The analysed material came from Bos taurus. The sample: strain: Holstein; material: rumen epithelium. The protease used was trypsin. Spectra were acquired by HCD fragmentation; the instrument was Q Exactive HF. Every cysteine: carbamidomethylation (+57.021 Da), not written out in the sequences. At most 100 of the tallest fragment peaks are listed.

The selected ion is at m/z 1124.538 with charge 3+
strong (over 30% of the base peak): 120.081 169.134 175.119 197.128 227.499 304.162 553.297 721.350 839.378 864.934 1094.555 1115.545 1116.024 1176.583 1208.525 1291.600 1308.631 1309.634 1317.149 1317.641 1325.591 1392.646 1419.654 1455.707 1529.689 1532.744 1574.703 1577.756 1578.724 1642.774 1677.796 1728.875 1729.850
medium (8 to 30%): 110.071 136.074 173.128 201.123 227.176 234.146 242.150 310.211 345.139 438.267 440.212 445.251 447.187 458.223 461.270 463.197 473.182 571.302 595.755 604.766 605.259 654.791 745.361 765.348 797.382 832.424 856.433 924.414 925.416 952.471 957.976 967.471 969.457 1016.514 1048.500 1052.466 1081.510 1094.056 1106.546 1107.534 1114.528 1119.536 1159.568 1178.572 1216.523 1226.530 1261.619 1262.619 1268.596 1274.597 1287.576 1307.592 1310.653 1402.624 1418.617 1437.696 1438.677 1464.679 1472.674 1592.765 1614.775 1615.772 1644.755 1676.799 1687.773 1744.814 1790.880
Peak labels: 234.146 -> y2; 461.270 -> y4; 1048.500 -> y9; 1119.536 -> y10; 1176.583 -> y11; 1291.600 -> y12; 1419.654 -> y13; 1532.744 -> y14; 1728.875 -> y16; 864.934 -> y16^2; 201.123 -> b2; 924.414 -> b9; 1052.466 -> b10; 1226.530 -> b12; 1325.591 -> b13; 1472.674 -> b14; 1529.689 -> b15; 765.348 -> b15^2; 1642.774 -> b16; 1455.707 -> b28^2; 1159.568 -> y11-NH3; 1274.597 -> y12-NH3; 1402.624 -> y13-NH3; 1614.775 -> y15-NH3; 856.433 -> y16-NH3^2; 1208.525 -> b12-H2O; 604.766 -> b12-H2O^2; 605.259 -> b12-NH3^2; 1307.592 -> b13-H2O; 654.791 -> b13-NH3^2; 967.471 -> b19-H2O^2; 173.128 -> a2; 310.211 -> int IPV; 345.139 -> int EQS; 553.297 -> int PVLQD; 110.071 -> imm. H; 120.081 -> imm. F; 925.416 -> b9 iso1; 1615.772 -> y15-NH3 iso1
Sequence: TVIGDHGDEQSSVFGIPVLQDGASEEEINLSK via the M+1 peak (prob. 0.90)
Elemental formula: C144H228N38O55
Theoretical neutral mass: 3369.6212 Da
Matched intensity: 38%
Bonds covered: 16 of 31
Protein: Carboxylic ester hydrolase (BREH1, F6RL89)
Position in protein: 463-494
Stretches of unproven order: T1-V2, I3-E9, P17-V18, S24-I28, N29-L30, S31-K32